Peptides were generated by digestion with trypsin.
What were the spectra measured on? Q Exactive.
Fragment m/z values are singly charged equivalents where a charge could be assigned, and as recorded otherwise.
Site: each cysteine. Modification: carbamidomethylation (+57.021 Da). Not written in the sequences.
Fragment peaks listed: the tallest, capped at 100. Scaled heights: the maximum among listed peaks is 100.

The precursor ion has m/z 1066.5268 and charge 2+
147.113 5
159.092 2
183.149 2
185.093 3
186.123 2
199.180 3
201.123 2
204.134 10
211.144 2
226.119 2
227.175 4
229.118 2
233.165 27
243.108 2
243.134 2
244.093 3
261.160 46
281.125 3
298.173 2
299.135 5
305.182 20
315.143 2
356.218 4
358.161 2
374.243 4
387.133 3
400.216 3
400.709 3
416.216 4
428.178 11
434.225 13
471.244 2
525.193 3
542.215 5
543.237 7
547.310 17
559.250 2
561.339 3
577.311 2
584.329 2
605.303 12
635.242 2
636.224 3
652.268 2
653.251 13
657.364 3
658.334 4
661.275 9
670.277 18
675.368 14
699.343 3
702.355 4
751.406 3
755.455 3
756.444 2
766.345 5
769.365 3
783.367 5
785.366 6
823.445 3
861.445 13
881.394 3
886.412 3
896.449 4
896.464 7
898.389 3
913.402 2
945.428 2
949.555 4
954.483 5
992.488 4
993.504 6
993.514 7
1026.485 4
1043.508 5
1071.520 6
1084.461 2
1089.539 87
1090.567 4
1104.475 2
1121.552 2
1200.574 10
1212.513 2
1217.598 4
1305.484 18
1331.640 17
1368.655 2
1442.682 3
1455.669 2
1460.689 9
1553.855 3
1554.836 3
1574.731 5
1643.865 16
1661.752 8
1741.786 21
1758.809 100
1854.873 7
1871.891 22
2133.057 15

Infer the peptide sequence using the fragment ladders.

The neutral mass calculated from the precursor m/z 1066.5268 and charge 2+ is 2131.039 Da.

y-ion series, C-terminus onward, starting at 19.018 (water plus a proton):
y1 147.113: +128.095 = K
y2 204.134: +57.021 = G
y3 305.182: +101.048 = T
y4 434.225: +129.043 = E
y5 547.310: +113.085 = L/I
y6 675.368: +128.058 = Q
y7 861.445: +186.077 = W
y8 992.488: +131.043 = M
y9 1089.539: +97.051 = P
y10 1217.598: +128.059 = Q
y11 1331.640: +114.042 = N
y12 1460.689: +129.049 = E
y13 1574.731: +114.042 = N
y14 1661.752: +87.021 = S
y15 1758.809: +97.057 = P
y16 1871.891: +113.082 = L/I
End of the y ladder to MH+: 260.16 = a gap consistent with F + L/I

From the N-terminus, the b series, with one proton (1.007) as its origin:
b2 261.160: +260.153 = a gap consistent with F + L/I
b3 374.243: +113.083 = L/I
b? 1043.508: +669.265 = a gap of unknown composition

These singly charged ions give only part of the sequence: (260.153 Da)LPSNENQPMWQLETGK. L is written for L/I.

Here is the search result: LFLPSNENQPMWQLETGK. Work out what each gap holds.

LF accounts for the 260.153 gap (calc. 260.152).
Calculated mass 2131.041 Da; observed 2131.039 Da.

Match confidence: 0.99
Fragment matches:
y(1)+ 147.113
imm. W 159.092
int LP-CO 183.149
int PS 185.093
y(2)-H2O+ 186.123
y(2)+ 204.134
int LP 211.144
int QP 226.119
a(2)+ 233.165
int NQ 243.108
int LE 243.134
int NE 244.093
b(2)+ 261.160
int PSN-H2O 281.125
int PSN 299.135
y(3)+ 305.182
int WQ 315.143
b(3)+ 374.243
y(4)-H2O+ 416.216
int PSNE 428.178
y(4)+ 434.225
int QPMW 543.237
y(5)+ 547.310
y(6)-NH3+ 658.334
int PSNENQ 670.277
y(6)+ 675.368
int PMWQLE 785.366
y(7)+ 861.445
y(8)+ 992.488
b(9)-NH3+ 1026.485
b(9)+ 1043.508
y(9)-H2O+ 1071.520
y(9)+ 1089.539
y(10)-NH3+ 1200.574
y(10)+ 1217.598
y(11)+ 1331.640
y(12)-H2O+ 1442.682
y(12)+ 1460.689
y(13)+ 1574.731
y(14)+ 1661.752
y(15)-NH3+ 1741.786
y(15)+ 1758.809
y(16)-NH3+ 1854.873
y(16)+ 1871.891